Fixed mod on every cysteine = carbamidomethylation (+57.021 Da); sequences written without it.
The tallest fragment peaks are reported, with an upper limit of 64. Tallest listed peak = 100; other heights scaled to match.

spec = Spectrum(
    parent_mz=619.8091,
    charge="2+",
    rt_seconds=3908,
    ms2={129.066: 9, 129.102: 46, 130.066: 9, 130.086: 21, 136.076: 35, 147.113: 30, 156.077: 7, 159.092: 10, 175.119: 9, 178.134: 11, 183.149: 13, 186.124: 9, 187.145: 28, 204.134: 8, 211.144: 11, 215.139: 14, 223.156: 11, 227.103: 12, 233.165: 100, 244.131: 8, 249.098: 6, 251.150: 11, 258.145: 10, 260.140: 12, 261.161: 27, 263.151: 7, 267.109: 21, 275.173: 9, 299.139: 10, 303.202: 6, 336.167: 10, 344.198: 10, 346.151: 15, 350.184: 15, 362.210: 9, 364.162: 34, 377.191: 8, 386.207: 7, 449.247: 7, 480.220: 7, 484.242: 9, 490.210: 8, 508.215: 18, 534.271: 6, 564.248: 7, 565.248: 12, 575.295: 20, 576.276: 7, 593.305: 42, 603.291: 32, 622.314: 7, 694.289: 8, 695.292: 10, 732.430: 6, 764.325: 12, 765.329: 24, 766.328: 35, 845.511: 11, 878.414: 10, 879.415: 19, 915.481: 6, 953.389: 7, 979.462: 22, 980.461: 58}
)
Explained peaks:
y1-H2O 129.102
y1-NH3 130.086
y1 147.113
a2 233.165
y2-NH3 258.145
b2 261.161
y2 275.173
b3-H2O 344.198
b3 362.210
y3-H2O 386.207
y4 564.248
y6 764.325
Call: FITLAECEQK (0.99)
Elemental formula: C54H87N13O18S | Precursor error: +1.9 ppm | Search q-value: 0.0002 | Protein: Chymotrypsin inhibitor SCI-I (P10831) | Position in protein: 50-59 | Organism: Bombyx mori | Measured neutral mass: 1237.604 Da | Order not fixed by the main ion series: F1-I2, A5-E6, C7-E8

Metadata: Source species: Bombyx mori. Conditions of this sample: material: whole animal; time: egg, freshly laid (white); stage: egg. The digestion used trypsin. Fragmentation: HCD; instrument: Orbitrap Exploris 480.